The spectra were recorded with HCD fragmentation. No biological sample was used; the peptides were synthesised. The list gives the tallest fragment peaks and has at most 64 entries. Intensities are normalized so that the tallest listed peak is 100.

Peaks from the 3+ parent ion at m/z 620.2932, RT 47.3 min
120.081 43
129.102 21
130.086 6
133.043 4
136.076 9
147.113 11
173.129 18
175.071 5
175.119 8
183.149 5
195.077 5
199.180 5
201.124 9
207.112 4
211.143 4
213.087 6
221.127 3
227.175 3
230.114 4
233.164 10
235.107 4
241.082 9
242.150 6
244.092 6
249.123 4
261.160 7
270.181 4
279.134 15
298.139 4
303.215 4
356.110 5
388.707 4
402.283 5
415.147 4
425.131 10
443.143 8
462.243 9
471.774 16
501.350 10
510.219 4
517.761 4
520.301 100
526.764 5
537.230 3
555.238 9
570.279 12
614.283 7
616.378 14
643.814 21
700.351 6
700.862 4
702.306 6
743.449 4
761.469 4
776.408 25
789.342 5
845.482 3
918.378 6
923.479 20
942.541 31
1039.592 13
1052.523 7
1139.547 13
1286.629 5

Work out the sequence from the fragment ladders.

A precursor at m/z 620.2932 with charge 3+ means a neutral mass of 1857.858 Da.

From a start of water plus a proton (19.018), the y ions read from the C-terminal end:
y1 147.113: +128.095 = K
y2 303.215: +156.102 = R
y3 402.283: +99.068 = V
y4 501.350: +99.067 = V
y5 616.378: +115.028 = D
y6 776.408: +160.030 = C(+57.02)
y7 923.479: +147.071 = F
y8 1052.523: +129.044 = E
y9 1139.547: +87.024 = S
y10 1286.629: +147.082 = F
Mass difference, last y ion to MH+: 572.24 = a gap (residues unknown)

The steps fix [gap 572.24]FSEFC(+57.02)DVVRK, where a mass stands for residues that they leave open.

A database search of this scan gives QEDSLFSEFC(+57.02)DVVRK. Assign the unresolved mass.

572.24 = QEDSL (calculated 572.244)
Whole peptide: calculated 1857.857 Da, measured 1857.858.

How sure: 99%
Ions assigned: 120.081 immonium F, 129.102 y1-H2O, 130.086 y1-NH3, 133.043 immonium C(cam), 147.113 y1, 173.129 SL-CO internal, 201.124 SL internal, 207.112 FS-CO internal, 230.114 a2, 233.164 LF-CO internal, 235.107 FS internal, 241.082 b2-NH3, 261.160 LF internal, 303.215 y2, 356.110 b3-NH3, 388.707 y6++, 402.283 y3, 443.143 b4-NH3, 462.243 y7++, 501.350 y4, 517.761 y8-H2O++, 526.764 y8++, 555.238 b5-H2O, 570.279 y9++, 614.283 precursor-H2O+++, 616.378 y5, 643.814 y10++, 700.351 y11++, 702.306 b6-H2O, 776.408 y6, 789.342 b7-H2O, 918.378 b8-H2O, 923.479 y7, 1052.523 y8, 1139.547 y9, 1286.629 y10